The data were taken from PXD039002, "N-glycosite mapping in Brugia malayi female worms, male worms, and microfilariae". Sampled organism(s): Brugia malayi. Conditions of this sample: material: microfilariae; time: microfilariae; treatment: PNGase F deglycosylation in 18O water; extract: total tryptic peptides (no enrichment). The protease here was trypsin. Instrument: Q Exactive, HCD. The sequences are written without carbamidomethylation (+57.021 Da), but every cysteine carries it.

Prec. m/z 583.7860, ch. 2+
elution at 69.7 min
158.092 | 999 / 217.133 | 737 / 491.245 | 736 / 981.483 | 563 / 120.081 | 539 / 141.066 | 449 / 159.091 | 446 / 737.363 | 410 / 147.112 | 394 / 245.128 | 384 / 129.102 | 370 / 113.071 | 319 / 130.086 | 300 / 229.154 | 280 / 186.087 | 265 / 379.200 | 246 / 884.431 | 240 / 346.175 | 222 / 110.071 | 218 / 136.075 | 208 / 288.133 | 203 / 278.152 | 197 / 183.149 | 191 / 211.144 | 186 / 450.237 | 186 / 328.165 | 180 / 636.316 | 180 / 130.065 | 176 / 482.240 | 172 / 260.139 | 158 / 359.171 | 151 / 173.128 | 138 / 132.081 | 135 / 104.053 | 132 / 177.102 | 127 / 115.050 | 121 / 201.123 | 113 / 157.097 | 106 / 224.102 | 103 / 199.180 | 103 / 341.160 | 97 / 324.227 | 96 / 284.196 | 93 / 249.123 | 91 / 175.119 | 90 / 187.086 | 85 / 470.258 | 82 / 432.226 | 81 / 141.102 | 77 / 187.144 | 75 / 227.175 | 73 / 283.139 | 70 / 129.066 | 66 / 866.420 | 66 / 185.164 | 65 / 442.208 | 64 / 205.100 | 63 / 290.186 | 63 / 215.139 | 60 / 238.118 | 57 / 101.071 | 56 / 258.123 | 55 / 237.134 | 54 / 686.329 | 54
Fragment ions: 158.092 = a2; 217.133 = internal PF-CO; 491.245 = y8 2+; 981.483 = y8; 120.081 = imm. F; 159.091 = imm. W; 737.363 = y6; 147.112 = y1; 245.128 = internal PF; 129.102 = y1-H2O; 130.086 = y1-NH3; 186.087 = b2; 379.200 = y3; 884.431 = y7; 346.175 = internal PFT; 288.133 = internal TW; 278.152 = y2; 450.237 = y4; 328.165 = internal PFT-H2O; 636.316 = y5; 482.240 = y8-H2O 2+; 260.139 = internal TW-CO; 359.171 = internal TWA; 104.053 = imm. M; 341.160 = internal TWA-H2O; 249.123 = internal FT; 432.226 = y4-H2O; 283.139 = b3; 866.420 = y7-H2O; 258.123 = internal WA
ID: NAPFTWATMK 99%
Calculated mass: 1165.5590 Da | Precursor error: -1.3 ppm | Share of listed intensity explained: 68% | Bond coverage: 8 of 9 | Protein match: Bm10156 (Bm10156, A0A0K0IM88) | Location: 114-123 | Observed mass: 1165.557 Da | Order taken from the database: N1-A2